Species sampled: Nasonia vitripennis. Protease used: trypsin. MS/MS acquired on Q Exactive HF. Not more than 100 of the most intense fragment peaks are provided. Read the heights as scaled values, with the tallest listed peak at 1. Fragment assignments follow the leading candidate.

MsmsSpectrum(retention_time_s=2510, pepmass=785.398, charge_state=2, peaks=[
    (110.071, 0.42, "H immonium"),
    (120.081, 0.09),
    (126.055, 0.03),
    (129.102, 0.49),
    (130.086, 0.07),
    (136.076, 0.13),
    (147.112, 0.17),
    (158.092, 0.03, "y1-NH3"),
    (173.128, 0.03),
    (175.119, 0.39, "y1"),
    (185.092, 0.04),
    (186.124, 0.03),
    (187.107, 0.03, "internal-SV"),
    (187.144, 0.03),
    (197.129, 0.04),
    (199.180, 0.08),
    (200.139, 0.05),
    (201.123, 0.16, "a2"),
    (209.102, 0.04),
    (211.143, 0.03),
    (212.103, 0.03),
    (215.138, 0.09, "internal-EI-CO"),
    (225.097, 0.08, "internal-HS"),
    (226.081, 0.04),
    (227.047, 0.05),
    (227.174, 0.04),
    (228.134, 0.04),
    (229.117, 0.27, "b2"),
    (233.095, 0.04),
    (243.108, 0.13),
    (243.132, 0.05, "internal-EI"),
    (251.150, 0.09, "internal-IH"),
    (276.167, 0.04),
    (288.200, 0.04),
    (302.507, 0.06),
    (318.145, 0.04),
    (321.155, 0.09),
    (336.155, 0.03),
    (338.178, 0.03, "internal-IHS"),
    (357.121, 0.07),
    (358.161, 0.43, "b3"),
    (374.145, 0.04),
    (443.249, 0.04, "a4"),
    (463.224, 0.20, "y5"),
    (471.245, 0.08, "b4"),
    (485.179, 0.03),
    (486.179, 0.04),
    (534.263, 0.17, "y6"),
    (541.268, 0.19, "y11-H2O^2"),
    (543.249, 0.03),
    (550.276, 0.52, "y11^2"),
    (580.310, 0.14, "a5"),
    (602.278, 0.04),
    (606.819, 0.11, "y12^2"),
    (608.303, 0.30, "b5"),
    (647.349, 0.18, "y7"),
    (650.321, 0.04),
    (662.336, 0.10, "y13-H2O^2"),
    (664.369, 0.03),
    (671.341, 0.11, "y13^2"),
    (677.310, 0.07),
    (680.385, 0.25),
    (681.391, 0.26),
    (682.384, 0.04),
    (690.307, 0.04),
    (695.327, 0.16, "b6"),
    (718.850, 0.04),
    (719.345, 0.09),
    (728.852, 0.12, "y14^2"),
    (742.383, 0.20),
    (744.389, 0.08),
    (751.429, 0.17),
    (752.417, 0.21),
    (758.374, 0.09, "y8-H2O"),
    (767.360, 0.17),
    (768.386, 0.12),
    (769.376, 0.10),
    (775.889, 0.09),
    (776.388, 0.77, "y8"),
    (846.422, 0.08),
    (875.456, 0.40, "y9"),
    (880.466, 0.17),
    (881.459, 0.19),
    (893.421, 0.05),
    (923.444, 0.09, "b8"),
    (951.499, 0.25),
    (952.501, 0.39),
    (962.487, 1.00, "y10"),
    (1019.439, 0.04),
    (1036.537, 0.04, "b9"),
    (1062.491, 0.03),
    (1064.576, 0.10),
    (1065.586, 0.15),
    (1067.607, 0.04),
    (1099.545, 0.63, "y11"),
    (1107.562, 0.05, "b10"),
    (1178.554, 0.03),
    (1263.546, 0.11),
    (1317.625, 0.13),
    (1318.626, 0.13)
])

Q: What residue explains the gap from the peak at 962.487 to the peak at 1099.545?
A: A gap of 137.058 fits histidine (H), residue mass 137.059.

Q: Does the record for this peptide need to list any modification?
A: Nope.

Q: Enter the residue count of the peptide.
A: The peptide has 15 residues.

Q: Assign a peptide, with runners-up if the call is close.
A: LDEIHSVELAGGSSR (confidence 0.99)